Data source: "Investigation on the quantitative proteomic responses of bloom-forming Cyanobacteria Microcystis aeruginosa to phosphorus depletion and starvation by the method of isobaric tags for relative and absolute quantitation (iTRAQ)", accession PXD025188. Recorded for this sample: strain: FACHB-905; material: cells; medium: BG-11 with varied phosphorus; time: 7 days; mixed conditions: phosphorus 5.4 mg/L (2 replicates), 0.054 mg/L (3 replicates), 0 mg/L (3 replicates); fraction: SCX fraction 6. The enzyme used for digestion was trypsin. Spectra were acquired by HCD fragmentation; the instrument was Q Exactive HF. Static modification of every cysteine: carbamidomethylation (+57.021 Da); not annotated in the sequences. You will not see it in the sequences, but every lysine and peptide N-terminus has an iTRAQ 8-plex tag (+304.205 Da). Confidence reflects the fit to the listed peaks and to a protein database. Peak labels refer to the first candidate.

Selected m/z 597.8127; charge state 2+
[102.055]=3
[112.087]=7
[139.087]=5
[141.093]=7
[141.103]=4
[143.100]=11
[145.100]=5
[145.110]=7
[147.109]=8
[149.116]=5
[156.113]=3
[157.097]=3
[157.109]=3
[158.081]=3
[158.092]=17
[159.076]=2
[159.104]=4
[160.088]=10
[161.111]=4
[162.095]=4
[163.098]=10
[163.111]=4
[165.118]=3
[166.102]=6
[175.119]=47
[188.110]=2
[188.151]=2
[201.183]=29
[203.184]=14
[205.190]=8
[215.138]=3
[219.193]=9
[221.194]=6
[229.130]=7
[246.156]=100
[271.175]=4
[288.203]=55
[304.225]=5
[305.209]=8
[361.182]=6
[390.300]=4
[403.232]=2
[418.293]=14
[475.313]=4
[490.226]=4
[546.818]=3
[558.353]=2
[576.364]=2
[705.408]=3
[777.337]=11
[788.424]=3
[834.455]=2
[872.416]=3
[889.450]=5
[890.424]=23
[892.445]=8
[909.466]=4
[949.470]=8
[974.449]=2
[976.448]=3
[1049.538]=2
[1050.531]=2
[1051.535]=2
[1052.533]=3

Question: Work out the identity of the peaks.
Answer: 102.055 (E immonium), 112.087 (R-NH3 immonium), 157.109 (y1-H2O), 158.092 (y1-NH3), 159.076 (int. GT), 175.119 (y1), 229.130 (y2-NH3), 246.156 (y2), 361.182 (y3), 390.300 (a1), 418.293 (b1), 475.313 (b2), 490.226 (y4), 558.353 (b3-H2O), 576.364 (b3), 705.408 (b4), 777.337 (y7), 834.455 (b5), 949.470 (b6)

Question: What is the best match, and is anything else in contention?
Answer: LGTEEDAR
Match probability: 99%

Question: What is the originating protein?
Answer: Protease (MAE_19290, B0JXC4), residues 203 to 210.

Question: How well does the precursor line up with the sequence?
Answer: The theoretical m/z is 597.8170, which gives an error of -7.2 ppm.